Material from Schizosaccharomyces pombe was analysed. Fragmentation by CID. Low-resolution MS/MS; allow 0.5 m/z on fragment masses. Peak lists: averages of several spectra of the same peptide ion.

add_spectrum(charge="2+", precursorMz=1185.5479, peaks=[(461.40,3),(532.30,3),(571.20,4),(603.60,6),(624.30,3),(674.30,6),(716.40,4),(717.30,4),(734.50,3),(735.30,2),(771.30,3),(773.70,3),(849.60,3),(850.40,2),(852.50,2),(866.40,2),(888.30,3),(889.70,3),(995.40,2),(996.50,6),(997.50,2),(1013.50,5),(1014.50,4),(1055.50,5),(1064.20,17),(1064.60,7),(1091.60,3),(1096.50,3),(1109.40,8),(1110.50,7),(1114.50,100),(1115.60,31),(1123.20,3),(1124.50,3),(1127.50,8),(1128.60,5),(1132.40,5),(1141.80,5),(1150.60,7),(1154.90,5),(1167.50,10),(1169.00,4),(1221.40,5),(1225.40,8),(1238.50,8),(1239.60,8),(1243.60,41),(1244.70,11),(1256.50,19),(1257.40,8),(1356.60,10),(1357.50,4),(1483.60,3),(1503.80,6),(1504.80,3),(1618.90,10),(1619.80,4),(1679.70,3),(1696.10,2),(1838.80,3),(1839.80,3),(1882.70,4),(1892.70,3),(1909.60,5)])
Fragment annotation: 1114.50 y12; 1243.60 y13; 1115.60 y12 13C; 1256.50 b10; 1064.20 y20^2; 1244.70 y13 13C; 1356.60 y14; 1618.90 y16; 1239.60 b10-NH3; 1238.50 b10-H2O; 1257.40 b10 13C; 1127.50 b9; 1109.40 b9-H2O; 1503.80 y15; 674.30 y8; 996.50 b8-H2O; 1128.60 b9 13C; 1619.80 y16 13C; 1357.50 y14 13C; 571.20 b5-H2O; 1838.80 b16; 1504.80 y15 13C; 532.30 y6; 1096.50 y12-H2O; 1679.70 b14-NH3; 888.30 y10; 1839.80 b16 13C; 461.40 y5; 1892.70 b17-NH3; 734.50 b6-H2O
Possible peptides:
1. ENPFTYDFLEPEDVAAAGSAAR (99%)
Elemental formula: C105H152N26O37; Source protein: Serine/threonine-protein kinase srk1 (srk1, O94547); Residues: 441-462; Order not shown by the fragments: E1-N2, P3-Y6, P11-E12, D13-V14, G18-R22